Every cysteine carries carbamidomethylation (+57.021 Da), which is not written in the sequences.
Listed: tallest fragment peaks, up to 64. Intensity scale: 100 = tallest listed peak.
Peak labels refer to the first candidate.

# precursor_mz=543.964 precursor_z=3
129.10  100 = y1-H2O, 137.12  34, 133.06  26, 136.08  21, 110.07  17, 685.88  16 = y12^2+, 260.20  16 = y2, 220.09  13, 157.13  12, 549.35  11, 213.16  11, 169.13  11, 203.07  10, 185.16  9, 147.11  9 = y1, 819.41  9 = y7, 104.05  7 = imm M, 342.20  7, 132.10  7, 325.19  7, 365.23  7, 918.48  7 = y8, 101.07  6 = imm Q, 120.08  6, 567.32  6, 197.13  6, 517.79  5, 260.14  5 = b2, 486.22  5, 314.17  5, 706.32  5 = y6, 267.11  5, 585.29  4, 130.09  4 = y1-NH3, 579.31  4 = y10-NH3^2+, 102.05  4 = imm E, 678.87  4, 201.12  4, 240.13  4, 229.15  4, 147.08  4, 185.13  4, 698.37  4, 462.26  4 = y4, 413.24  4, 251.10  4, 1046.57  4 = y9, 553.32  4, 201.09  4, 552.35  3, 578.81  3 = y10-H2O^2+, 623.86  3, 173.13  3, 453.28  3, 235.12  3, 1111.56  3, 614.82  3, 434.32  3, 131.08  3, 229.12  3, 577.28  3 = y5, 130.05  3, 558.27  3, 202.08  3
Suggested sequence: MKPVQKVLEDSDLK (99%)
PTMs: none | Protein match: Endoplasmic reticulum chaperone BiP (HSPA5, P11021) | Taxon: Homo sapiens

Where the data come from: Species: Homo sapiens. SILAC-labelled cell lysates mixed, limited proteolysis with proteinase K followed by trypsin (double digestion) or trypsin only (single digestion); bottom-up LC-MS/MS on a Q Exactive, three technical injections per biological replicate. Conditions of this sample: material: cell lysate; method: SILAC, Q Exactive; silac pair: MCF-10A vs MCF-7. Note that fragmentation was by HCD.